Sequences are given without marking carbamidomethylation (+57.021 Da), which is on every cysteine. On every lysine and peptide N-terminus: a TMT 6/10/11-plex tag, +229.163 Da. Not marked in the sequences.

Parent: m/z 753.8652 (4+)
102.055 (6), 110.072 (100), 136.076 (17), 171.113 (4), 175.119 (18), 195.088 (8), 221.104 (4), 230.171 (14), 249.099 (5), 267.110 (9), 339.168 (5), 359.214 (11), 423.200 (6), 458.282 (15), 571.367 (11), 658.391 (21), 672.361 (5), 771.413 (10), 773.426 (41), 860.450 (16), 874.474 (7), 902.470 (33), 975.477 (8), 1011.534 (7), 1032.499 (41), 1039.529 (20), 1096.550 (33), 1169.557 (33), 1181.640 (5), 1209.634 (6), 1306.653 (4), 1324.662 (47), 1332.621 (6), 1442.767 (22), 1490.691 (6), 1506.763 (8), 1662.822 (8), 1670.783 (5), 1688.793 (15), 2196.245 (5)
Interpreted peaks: 175.12 [y1+ +R]; 860.45 [y7+]; 975.48 [y8+ +D]; 1032.50 [y9+ +G]; 1169.56 [y10+ +H]; 1332.62 [y11+ +Y]; 1490.69 [y13+ +GT]; 1688.79 [y15+ +PT]; 359.21 [b1+ +E]; 458.28 [b2+ +V]; 571.37 [b3+ +I]; 773.43 [b5+ +SD]; 902.47 [b6+ +E]; 1039.53 [b7+ +H]; 1096.55 [b8+ +G]; 1209.63 [b9+ +I]; 1324.66 [b10+ +D]; 1670.78 [y15-H2O+]; 1306.65 [b10-H2O+]; 1662.82 [b14-H2O+]; 874.47 [a6+]; 1011.53 [a7+]; 1181.64 [a9+]; 171.11 [int(GI)]; 195.09 [int(HG)]; 249.10 [int(EH-H2O)]; 267.11 [int(EH)]; 423.20 [int(HGID)]; 102.06 [Imm-E]; 110.07 [Imm-H]; 136.08 [Imm-Y]; 230.17 [intact tag]
Interpretation: EVISDEHGIDPTGTYHGDSDLQLER
Estimated confidence: confident
Modifications: only the fixed ones; Molecular formula: C125[13C]4H199N34[15N]O48; Calculated mass: 3011.4311 Da; Mass error: +0.2 ppm; Bond coverage: 16 of 24; Neutral mass: 3011.432 Da; Termini: one end was not made by the enzyme; Order not fixed by the main ion series: S4-D5, P11-T12, G13-T14, S19-E24

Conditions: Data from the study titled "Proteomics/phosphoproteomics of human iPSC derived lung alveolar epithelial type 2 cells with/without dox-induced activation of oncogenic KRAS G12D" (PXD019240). The specimen is from Homo sapiens. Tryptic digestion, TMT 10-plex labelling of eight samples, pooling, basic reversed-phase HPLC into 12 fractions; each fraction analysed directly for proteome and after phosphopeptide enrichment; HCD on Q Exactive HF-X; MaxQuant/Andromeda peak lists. Conditions of this sample: strain: iPSC line with NKX2-1 GFP and SFTPC tdTomato reporters; material: iPSC-derived alveolar epithelial type 2 cells; genotype: doxycycline-inducible KRAS G12D in AAVS1; extract: whole proteome; tmt mix: doxycycline vs vehicle. The digest was prepared with trypsin. The instrument was Q Exactive HF-X. The software merged each recognised isotope cluster into one peak at charge 1.